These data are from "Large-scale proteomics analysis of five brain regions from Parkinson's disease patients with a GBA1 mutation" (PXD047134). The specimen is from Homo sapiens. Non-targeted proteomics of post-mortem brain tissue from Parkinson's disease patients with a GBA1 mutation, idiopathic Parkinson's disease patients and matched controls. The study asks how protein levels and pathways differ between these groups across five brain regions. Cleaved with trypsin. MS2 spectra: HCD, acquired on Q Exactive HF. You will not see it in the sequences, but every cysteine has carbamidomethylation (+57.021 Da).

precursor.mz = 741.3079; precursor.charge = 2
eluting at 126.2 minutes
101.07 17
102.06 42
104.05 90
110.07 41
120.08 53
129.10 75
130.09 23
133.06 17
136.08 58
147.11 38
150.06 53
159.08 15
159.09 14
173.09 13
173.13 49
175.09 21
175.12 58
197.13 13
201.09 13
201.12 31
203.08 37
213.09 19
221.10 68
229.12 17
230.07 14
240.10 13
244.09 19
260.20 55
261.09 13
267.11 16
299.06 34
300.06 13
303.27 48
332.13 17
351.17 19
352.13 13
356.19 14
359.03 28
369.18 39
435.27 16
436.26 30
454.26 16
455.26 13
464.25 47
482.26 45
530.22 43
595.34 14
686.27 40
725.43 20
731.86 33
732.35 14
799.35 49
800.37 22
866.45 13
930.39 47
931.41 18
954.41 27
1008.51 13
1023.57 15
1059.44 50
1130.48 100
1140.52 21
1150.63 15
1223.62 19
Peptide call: ASSHSTDLMEAMAM - secure
Modifications: none
Bonds covered: 8 of 13
Source protein: Isoform M1 of Pyruvate kinase PKM (PKM, P14618-2)
Position in protein: 401-414
Observed mass: 1480.601 Da
Order taken from the database: A1-S2, S3-D7
What each peak is: 102.06 [immonium E], 104.05 [immonium M], 110.07 [immonium H], 150.06 [y(1)], 159.08 [b(2)], 203.08 [y(2)-H2O], 221.10 [y(2)], 332.13 [internal MEA], 352.13 [y(3)], 530.22 [b(10)^2], 686.27 [b(7)], 799.35 [b(8)], 930.39 [b(9)], 1059.44 [b(10)], 1130.48 [b(11)]